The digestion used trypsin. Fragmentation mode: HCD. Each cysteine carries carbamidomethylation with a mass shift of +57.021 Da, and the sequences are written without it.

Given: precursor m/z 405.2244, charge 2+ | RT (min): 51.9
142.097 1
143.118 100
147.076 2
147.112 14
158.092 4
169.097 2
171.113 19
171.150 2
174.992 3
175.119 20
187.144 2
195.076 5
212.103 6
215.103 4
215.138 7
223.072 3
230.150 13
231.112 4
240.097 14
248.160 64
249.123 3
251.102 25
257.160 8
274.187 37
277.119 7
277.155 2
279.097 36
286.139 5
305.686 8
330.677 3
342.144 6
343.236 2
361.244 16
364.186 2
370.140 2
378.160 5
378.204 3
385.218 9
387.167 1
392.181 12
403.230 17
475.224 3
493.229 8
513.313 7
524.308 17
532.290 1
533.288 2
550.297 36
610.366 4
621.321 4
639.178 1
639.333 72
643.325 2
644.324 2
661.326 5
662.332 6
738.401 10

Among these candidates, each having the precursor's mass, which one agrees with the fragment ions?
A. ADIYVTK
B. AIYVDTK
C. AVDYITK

C.

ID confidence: 99%
Explained peaks:
a2	143.118
y1	147.112
b2	171.113
internal IT-CO	187.144
internal VD	215.103
internal IT	215.138
y2-H2O	230.150
y2	248.160
internal DY-CO	251.102
internal YI	277.155
internal DY	279.097
b3	286.139
y3-H2O	343.236
y3	361.244
internal YIT	378.204
internal DYI	392.181
internal DYIT	493.229
y4	524.308
y5-H2O	621.321
y5	639.333
y6	738.401